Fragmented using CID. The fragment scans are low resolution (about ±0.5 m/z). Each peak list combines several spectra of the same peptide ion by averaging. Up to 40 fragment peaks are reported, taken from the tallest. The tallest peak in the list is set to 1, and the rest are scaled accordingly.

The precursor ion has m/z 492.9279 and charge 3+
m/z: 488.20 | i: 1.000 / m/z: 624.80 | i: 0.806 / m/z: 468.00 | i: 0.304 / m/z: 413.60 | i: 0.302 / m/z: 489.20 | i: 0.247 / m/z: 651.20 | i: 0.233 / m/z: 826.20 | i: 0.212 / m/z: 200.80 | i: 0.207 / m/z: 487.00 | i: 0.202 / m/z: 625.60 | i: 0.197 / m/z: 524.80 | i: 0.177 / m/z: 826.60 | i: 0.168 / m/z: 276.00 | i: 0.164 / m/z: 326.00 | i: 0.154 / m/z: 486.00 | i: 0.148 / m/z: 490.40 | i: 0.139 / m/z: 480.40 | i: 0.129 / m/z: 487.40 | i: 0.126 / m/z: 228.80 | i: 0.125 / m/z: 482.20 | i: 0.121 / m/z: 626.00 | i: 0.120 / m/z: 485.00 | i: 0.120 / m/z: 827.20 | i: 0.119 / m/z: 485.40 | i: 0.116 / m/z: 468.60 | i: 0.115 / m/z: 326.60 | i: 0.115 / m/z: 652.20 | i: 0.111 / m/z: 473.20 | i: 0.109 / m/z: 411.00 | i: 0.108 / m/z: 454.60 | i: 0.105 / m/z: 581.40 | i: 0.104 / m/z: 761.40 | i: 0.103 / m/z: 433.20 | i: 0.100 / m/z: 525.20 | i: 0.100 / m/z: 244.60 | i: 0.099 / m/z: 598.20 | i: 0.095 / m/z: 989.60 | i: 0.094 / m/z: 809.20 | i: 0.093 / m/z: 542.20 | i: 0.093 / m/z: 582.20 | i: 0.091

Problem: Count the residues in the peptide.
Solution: 13 residues long.

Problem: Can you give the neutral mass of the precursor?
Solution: 1475.762 Da, calculated as (m/z − 1.00728) × 3.

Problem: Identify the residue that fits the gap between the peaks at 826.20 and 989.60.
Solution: Difference 163.40, in line with tyrosine (Y) (residue mass 163.06).

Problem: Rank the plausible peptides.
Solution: DISLIANVYPDTR
Est. probability: 99%

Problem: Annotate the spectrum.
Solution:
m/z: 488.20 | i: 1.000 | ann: y4 / m/z: 624.80 | i: 0.806 | ann: y11++ / m/z: 468.00 | i: 0.304 | ann: y8++ / m/z: 413.60 | i: 0.302 | ann: b8++ / m/z: 489.20 | i: 0.247 | ann: y4 M+1 / m/z: 651.20 | i: 0.233 | ann: y5 / m/z: 826.20 | i: 0.212 | ann: b8 / m/z: 200.80 | i: 0.207 | ann: n/a / m/z: 487.00 | i: 0.202 | ann: p-H2O+++ / m/z: 625.60 | i: 0.197 | ann: n/a / m/z: 524.80 | i: 0.177 | ann: y9++ / m/z: 826.60 | i: 0.168 | ann: n/a / m/z: 276.00 | i: 0.164 | ann: y2 / m/z: 326.00 | i: 0.154 | ann: y5++ / m/z: 486.00 | i: 0.148 | ann: n/a / m/z: 490.40 | i: 0.139 | ann: n/a / m/z: 480.40 | i: 0.129 | ann: n/a / m/z: 487.40 | i: 0.126 | ann: n/a / m/z: 228.80 | i: 0.125 | ann: b2 / m/z: 482.20 | i: 0.121 | ann: n/a / m/z: 626.00 | i: 0.120 | ann: n/a / m/z: 485.00 | i: 0.120 | ann: n/a / m/z: 827.20 | i: 0.119 | ann: n/a / m/z: 485.40 | i: 0.116 | ann: n/a / m/z: 468.60 | i: 0.115 | ann: n/a / m/z: 326.60 | i: 0.115 | ann: n/a / m/z: 652.20 | i: 0.111 | ann: y5 M+1 / m/z: 473.20 | i: 0.109 | ann: n/a / m/z: 411.00 | i: 0.108 | ann: n/a / m/z: 454.60 | i: 0.105 | ann: n/a / m/z: 581.40 | i: 0.104 | ann: y10++ / m/z: 761.40 | i: 0.103 | ann: n/a / m/z: 433.20 | i: 0.100 | ann: n/a / m/z: 525.20 | i: 0.100 | ann: n/a / m/z: 244.60 | i: 0.099 | ann: y4++ / m/z: 598.20 | i: 0.095 | ann: n/a / m/z: 989.60 | i: 0.094 | ann: b9 / m/z: 809.20 | i: 0.093 | ann: n/a / m/z: 542.20 | i: 0.093 | ann: b5 / m/z: 582.20 | i: 0.091 | ann: n/a

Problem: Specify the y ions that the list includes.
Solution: y2, y4, y5, y8, y9, y10 and y11.